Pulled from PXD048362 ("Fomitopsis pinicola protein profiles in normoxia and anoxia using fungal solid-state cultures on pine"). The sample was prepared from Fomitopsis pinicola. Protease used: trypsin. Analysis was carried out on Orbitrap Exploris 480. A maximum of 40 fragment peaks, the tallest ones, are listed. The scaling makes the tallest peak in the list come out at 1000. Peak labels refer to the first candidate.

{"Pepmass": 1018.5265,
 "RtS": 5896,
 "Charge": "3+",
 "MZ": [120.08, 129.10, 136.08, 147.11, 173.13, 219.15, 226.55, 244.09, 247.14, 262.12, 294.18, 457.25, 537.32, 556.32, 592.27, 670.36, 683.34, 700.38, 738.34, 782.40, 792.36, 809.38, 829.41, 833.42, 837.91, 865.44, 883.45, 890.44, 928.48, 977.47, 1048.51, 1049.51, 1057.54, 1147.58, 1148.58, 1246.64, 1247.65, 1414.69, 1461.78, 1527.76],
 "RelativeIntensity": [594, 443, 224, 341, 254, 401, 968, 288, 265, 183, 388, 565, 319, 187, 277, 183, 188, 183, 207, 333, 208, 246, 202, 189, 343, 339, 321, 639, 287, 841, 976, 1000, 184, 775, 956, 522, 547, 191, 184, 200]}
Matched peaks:
- 147.11: y1+ +K
- 537.32: y5+
- 700.38: y6+ +Y
- 829.41: y7+ +E
- 928.48: y8+ +V
- 1057.54: y9+ +E
- 1414.69: y12+ +EEV
- 1527.76: y13+ +L
- 129.10: y1-H2O+
- 173.13: a2+
- 136.08: imm(Y)
Rank 1: SISNALLVELNDGTVLEEVEVEYPVGHK
Est. probability: 0.90
Mods: none
Monoisotopic mass: 3052.5605 Da
Precursor error: -0.9 ppm
Neutral mass: 3052.558 Da
Order taken from the database: S1-V15, E17-V19, P24-H27
Probable second peptide in the scan: VFNETFAPNLKDDVTIVVASGYNVYFK (3+, m/z 1017.52): b2+ 247.14, y2+ 294.18, y3+ 457.25, y4+ 556.32, y5+ 670.36, b6+ 738.34, b7+ 809.38, y6+ 833.42, y7+ 890.44, y8+ 977.47, y9+ 1048.51, y10+ 1147.58, y11+ 1246.64